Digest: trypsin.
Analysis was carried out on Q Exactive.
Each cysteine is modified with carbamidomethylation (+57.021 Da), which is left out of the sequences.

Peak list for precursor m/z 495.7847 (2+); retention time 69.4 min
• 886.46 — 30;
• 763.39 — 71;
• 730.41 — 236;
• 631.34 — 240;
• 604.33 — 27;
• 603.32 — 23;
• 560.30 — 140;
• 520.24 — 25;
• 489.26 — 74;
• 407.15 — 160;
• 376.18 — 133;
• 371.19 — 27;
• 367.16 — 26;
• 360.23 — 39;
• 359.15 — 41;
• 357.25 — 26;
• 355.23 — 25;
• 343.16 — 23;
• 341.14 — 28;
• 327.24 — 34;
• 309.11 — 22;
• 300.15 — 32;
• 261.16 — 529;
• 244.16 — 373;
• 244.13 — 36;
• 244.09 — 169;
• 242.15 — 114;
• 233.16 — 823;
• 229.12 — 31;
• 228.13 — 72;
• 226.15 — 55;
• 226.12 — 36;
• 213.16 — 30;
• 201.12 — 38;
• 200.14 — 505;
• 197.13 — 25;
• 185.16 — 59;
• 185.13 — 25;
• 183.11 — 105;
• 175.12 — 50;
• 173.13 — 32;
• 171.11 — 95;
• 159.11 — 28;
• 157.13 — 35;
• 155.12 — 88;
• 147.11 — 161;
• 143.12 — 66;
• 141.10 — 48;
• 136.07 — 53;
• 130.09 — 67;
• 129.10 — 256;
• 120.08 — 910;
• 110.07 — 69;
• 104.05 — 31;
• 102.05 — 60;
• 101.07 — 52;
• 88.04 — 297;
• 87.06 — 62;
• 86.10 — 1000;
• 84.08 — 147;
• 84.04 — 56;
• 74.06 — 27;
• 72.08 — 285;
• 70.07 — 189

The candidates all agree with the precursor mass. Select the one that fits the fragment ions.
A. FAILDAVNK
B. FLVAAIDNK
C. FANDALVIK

Answer: B

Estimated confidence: 99%
Assigned peaks: 147.11 -> y1; 376.18 -> y3; 489.26 -> y4; 560.30 -> y5; 631.34 -> y6; 261.16 -> b2; 360.23 -> b3; 730.41 -> b7; 129.10 -> y1-H2O; 130.09 -> y1-NH3; 244.13 -> y2-NH3; 359.15 -> y3-NH3; 233.16 -> a2; 143.12 -> int(VA-CO); 157.13 -> int(AI-CO); 171.11 -> int(VA); 185.13 -> int(AI); 185.16 -> int(LV-CO); 201.12 -> int(ID-CO); 213.16 -> int(LV); 229.12 -> int(ID); 242.15 -> int(VAA); 300.15 -> int(AID); 343.16 -> int(IDN); 355.23 -> int(LVAA); 371.19 -> int(AAID); 72.08 -> V immonium; 84.08 -> K-NH3 immonium; 86.10 -> L/I immonium; 87.06 -> N immonium; 88.04 -> D immonium; 120.08 -> F immonium